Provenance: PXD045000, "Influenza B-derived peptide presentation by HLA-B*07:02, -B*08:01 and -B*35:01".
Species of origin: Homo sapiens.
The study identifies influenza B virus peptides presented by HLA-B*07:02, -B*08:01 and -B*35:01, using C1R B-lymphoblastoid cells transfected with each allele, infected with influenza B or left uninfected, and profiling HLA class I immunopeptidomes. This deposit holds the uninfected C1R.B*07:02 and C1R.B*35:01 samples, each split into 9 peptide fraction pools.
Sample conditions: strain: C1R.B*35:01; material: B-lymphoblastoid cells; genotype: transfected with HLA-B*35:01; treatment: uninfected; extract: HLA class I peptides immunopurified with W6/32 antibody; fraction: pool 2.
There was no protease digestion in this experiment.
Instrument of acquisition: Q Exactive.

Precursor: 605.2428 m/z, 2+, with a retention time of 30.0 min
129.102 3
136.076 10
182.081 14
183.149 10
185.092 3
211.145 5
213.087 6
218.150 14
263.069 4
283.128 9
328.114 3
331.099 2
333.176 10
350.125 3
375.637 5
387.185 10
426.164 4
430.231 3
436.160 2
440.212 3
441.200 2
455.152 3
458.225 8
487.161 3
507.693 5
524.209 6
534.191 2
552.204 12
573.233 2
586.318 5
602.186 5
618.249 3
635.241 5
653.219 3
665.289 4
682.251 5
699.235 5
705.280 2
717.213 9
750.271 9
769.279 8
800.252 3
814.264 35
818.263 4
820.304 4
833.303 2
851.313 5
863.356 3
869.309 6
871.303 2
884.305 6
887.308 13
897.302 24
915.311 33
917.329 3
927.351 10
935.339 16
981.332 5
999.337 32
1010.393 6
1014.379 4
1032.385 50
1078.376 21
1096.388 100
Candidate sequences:
- LPDDSHM(ox)DTY - 0.99
Molecular formula: C50H72N12O21S
Error: +4.5 ppm
Explained intensity: 57%
Cleavages seen: 8 of 9
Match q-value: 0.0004
Species: Homo sapiens
Order not shown by the fragments: M7-D8
Ions assigned: 182.081 = y(1); 283.128 = y(2); 682.251 = y(5); 769.279 = y(6); 884.305 = y(7); 999.337 = y(8); 1096.388 = y(9); 211.145 = b(2); 441.200 = b(4); 665.289 = b(6); 927.351 = b(8); 618.249 = y(5)-CH4SO; 705.280 = y(6)-CH4SO; 935.339 = y(8)-CH4SO; 981.332 = y(8)-H2O; 1032.385 = y(9)-CH4SO; 1078.376 = y(9)-H2O; 863.356 = b(8)-CH4SO; 1010.393 = b(9)-H2O; 183.149 = a(2); 185.092 = int PD-CO; 213.087 = int PD; 263.069 = int M(ox)D; 328.114 = int PDD; 455.152 = int DDSH; 487.161 = int DSHM(ox); 552.204 = int PDDSH; 136.076 = imm. Y